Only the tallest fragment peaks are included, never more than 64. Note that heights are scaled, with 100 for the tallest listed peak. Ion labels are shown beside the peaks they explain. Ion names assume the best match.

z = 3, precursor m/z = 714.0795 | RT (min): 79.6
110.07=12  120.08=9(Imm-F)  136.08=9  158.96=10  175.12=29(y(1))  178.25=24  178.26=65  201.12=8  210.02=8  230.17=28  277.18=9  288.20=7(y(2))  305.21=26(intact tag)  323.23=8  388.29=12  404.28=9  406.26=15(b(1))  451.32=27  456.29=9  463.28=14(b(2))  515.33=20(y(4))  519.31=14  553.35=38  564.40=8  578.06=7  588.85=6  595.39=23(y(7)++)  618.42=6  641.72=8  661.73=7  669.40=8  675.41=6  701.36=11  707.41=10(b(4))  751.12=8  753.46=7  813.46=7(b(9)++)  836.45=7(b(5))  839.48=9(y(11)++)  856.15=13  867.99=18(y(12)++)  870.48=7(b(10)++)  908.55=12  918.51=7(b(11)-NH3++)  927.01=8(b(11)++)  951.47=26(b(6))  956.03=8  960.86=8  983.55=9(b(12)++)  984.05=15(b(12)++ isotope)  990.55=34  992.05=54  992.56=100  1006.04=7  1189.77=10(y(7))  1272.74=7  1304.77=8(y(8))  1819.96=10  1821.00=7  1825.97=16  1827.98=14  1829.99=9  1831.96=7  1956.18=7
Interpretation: (tmtpro)-TGPFEDLK(tmtpro)ENLIR [99%]
Modified residues: a TMTpro tag on the N-terminus and a TMTpro tag on K8
Precursor mass error: -0.9 ppm
Share of listed intensity explained: 29%
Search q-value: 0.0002
From protein: Tyrosine-protein kinase SYK (Syk, P48025)
Residues: 116-128
Protein's organism: Mus musculus
Observed mass: 2139.217 Da
Order not fixed by the main ion series: P3-F4, L7-E9

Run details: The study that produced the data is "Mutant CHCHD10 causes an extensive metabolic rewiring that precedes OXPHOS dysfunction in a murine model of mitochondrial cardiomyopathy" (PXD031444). Biological source: Mus musculus. Experimental condition: material: heart. The proteins had been digested by trypsin. Precursors were fragmented using HCD; instrument: Orbitrap Fusion Lumos.